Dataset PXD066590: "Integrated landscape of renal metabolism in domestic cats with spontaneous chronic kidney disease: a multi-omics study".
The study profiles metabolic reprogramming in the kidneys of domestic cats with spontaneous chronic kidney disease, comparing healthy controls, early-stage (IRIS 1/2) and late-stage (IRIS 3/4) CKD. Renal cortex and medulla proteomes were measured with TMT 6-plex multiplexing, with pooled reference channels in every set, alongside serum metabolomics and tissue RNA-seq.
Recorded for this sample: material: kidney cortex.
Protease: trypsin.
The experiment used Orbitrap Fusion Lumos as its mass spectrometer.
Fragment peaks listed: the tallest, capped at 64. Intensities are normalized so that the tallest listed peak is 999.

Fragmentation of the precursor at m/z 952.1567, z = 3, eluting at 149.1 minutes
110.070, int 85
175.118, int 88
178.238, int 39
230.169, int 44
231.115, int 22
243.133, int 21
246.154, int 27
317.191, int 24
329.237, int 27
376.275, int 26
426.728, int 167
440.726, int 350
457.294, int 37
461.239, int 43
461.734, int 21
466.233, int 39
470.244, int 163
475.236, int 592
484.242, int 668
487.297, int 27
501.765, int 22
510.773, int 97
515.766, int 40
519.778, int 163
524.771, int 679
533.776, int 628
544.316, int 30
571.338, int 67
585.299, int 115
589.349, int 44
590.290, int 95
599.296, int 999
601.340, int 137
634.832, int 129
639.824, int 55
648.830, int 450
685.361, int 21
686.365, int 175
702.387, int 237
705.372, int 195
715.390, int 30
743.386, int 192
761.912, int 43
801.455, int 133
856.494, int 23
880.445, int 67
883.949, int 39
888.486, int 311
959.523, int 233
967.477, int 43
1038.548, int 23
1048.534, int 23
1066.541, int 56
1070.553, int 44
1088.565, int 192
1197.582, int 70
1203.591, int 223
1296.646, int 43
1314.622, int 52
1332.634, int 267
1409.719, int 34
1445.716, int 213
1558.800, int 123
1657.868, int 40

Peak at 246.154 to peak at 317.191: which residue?
Taking the difference yields 71.037, in agreement with alanine (A), residue mass 71.037.

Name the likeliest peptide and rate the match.
#1 (+229.16)-VQNN(+0.98)GHSVMVLLEDEASVTGGGLAAR, probability 0.99

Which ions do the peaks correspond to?
110.07: immonium H | 175.12: y1 | 230.17: intact tag | 231.12: int. VM | 243.13: int. LE | 246.15: y2 | 317.19: y3 | 329.24: b1 | 440.73: b6++ | 457.29: b2 | 475.24: b7-H2O++ | 484.24: b7++ | 487.30: y5 | 524.77: b8-H2O++ | 533.78: b8++ | 544.32: y6 | 571.34: b3 | 590.29: b9-H2O++ | 599.30: b9++ | 601.34: y7 | 639.82: b10-H2O++ | 648.83: b10++ | 685.36: y8-NH3 | 686.37: b4 | 702.39: y8 | 705.37: b11++ | 715.39: a5 | 743.39: b5 | 761.91: b12++ | 801.46: y9 | 880.45: b6 | 883.95: b14++ | 888.49: y10 | 959.52: y11 | 967.48: b7 | 1038.55: a8 | 1048.53: b8-H2O | 1066.54: b8 | 1070.55: y12-H2O | 1088.57: y12 | 1197.58: b9 | 1203.59: y13 | 1296.65: b10 | 1314.62: y14-H2O | 1332.63: y14 | 1445.72: y15 | 1558.80: y16 | 1657.87: y17

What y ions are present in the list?
y1, y2, y3, y5, y6, y7, y8, y9, y10, y11, y12, y13, y14, y15, y16 and y17.

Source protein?
Carbonic anhydrase (CA4, A0ABI7XS31), residues 83 to 108.